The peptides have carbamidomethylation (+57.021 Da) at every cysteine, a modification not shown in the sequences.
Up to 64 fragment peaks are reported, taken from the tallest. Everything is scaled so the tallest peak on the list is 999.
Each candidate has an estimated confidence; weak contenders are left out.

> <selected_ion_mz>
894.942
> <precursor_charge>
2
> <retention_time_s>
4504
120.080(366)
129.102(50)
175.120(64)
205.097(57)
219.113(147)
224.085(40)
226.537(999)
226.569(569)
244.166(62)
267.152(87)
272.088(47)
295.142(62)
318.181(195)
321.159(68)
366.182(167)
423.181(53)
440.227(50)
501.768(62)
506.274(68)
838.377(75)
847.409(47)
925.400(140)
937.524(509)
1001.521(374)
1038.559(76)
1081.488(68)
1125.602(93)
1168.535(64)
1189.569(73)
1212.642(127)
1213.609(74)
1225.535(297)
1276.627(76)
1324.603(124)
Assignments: 120.08 = immonium F, 175.12 = y1, 219.11 = b2, 366.18 = b3, 506.27 = y4, 937.52 = y10-CH4SO, 1001.52 = y10, 1125.60 = y12-CH4SO, 1212.64 = y13-CH4SO, 1276.63 = y13
Peptide candidates:
#1 FAFFSSTPQGGGVALM[Oxidation]R (confidence 0.90)
Formula: C81H121N21O23S
Calculated monoisotopic mass: 1787.8665 Da
Bond coverage: 6 of 16
Measured neutral mass: 1787.869 Da
Residues whose order the peaks leave open: F1-A2, S5-T7, P8-V13, A14-M16

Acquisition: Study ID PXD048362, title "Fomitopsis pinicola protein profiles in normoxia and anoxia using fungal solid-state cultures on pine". The sample originates from Fomitopsis pinicola. The proteins underwent trypsin digestion. Spectra were acquired on Orbitrap Exploris 480.